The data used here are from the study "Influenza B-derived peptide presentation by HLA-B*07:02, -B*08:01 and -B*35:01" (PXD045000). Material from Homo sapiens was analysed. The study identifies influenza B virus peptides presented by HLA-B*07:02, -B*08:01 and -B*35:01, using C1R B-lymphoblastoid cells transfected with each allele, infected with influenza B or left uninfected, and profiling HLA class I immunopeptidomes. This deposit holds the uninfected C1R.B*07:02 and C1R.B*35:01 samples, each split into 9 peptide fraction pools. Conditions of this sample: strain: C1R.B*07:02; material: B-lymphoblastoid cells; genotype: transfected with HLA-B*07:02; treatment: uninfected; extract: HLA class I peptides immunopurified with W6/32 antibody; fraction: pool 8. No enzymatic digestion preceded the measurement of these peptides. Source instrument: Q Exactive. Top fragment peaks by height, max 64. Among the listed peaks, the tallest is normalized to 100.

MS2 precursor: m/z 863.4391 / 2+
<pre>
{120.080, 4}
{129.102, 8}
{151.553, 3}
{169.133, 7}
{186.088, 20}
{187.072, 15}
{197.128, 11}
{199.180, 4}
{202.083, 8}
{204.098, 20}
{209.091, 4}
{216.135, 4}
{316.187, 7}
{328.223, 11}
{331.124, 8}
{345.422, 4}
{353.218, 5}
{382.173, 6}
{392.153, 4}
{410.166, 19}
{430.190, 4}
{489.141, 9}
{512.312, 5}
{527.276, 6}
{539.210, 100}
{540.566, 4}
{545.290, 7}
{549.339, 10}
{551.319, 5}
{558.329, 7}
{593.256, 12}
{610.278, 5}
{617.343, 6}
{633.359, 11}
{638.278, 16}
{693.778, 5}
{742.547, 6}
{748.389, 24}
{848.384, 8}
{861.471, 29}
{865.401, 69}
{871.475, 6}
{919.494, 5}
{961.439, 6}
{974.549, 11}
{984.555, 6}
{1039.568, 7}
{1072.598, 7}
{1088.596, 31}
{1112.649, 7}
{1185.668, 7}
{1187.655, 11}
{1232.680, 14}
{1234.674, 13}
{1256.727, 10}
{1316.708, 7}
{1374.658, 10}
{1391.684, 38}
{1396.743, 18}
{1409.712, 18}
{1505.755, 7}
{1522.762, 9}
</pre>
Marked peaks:
mz,ion
204.098,y2 +QG
633.359,y6
748.389,y7 +D
861.471,y8 +L
974.549,y9 +L
1088.596,y10 +N
1187.655,y11 +V
1316.708,y12 +E
209.091,b2 +[Gln->pyro-Glu]-QP
410.166,b4 +SN
539.210,b5 +E
638.278,b6 +V
865.401,b8 +NL
1409.712,b13
1522.762,b14 +I
186.088,y2-H2O
187.072,y2-NH3
392.153,b4-H2O
848.384,b8-NH3
1391.684,b13-H2O
1505.755,b14-NH3
382.173,a4
202.083,internal SN
216.135,internal SK
331.124,internal SNE
Likeliest peptide: [Gln->pyro-Glu]-QPSNEVNLLDSKTIQG
Conf.: 0.99
Modifications: cyclisation to pyroglutamate on the N-terminus; Chemical formula: C73H120N20O28; Share of listed intensity explained: 65%; Backbone bonds with an ion: 10 of 15; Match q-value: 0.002; Organism: Homo sapiens